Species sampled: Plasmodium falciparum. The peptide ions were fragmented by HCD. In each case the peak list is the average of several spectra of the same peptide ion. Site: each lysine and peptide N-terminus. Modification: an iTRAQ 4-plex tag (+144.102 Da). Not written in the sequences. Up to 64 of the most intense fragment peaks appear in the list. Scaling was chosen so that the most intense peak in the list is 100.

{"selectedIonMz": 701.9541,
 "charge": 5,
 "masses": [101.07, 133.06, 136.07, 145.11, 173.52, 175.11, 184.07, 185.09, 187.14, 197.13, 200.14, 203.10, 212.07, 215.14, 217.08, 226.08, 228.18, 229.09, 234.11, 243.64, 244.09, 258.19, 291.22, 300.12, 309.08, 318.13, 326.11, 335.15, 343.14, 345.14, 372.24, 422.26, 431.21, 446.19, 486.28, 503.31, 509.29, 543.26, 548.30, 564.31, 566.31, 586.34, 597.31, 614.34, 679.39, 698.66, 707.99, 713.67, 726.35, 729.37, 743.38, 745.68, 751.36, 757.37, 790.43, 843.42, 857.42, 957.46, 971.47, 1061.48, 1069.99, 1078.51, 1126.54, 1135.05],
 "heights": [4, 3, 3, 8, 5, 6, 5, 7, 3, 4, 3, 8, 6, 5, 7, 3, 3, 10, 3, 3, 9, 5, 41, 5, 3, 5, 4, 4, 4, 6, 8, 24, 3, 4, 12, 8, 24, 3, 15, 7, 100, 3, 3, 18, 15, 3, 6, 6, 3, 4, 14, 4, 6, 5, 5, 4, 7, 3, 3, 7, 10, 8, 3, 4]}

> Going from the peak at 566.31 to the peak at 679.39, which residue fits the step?
Delta = 113.08; match: leucine or isoleucine (L/I) (residue mass 113.08).

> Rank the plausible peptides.
INNQENNNNNNNKNNNIITTDQIGSMK [99%]

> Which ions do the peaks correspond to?
- 101.07: Q immonium
- 145.11: tag ion
- 175.11: int(TT-CO)
- 185.09: int(TT-H2O)
- 187.14: int(IT-CO)
- 197.13: int(IT-H2O)
- 203.10: int(TT)
- 215.14: int(IT)
- 217.08: int(TD)
- 226.08: int(EN-H2O)
- 229.09: int(NN)
- 244.09: int(EN)
- 258.19: b1+
- 291.22: y1+
- 300.12: int(TTD-H2O)
- 318.13: int(TTD)
- 343.14: int(NNN)
- 345.14: int(TDQ)
- 372.24: b2+
- 422.26: y2+
- 431.21: int(ITTD)
- 446.19: int(TTDQ)
- 486.28: b3+
- 509.29: y3+
- 548.30: y4-H2O+
- 566.31: y4+
- 586.34: a4+
- 597.31: b4-NH3+
- 614.34: b4+
- 679.39: y5+
- 726.35: b5-NH3+
- 743.38: b5+
- 790.43: y6-NH3+
- 857.42: b6+
- 971.47: b7+
- 1069.99: b16-NH3++
- 1078.51: b16++
- 1126.54: b17-NH3++
- 1135.05: b17++